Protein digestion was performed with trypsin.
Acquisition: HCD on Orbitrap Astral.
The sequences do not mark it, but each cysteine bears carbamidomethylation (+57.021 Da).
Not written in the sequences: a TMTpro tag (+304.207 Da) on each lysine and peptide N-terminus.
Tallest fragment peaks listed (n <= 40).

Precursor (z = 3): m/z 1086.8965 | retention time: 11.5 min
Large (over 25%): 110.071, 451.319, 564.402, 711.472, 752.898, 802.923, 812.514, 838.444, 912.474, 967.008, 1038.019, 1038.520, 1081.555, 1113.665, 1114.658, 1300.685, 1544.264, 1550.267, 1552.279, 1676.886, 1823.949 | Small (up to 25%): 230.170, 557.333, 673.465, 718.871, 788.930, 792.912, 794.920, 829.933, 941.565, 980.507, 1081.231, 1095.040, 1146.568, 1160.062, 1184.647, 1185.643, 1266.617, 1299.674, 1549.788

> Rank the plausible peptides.
LVRPEVDVMCTAFHDNEETFLK
Estimated probability: 0.99

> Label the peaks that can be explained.
110.071: imm(H) | 451.319: y1+ | 557.333: b7++ | 564.402: y2+ | 673.465: b3+ | 711.472: y3+ | 718.871: y9++ | 802.923: b11++ | 812.514: y4+ | 829.933: b12-NH3++ | 838.444: b12++ | 941.565: y5+ | 980.507: b14++ | 1038.019: b15++ | 1038.520: b15++ isotope | 1081.231: prec-NH3+++ | 1095.040: b16++ | 1113.665: b7+ | 1184.647: y7+ | 1185.643: y7+ isotope | 1299.674: y8+ | 1300.685: y8+ isotope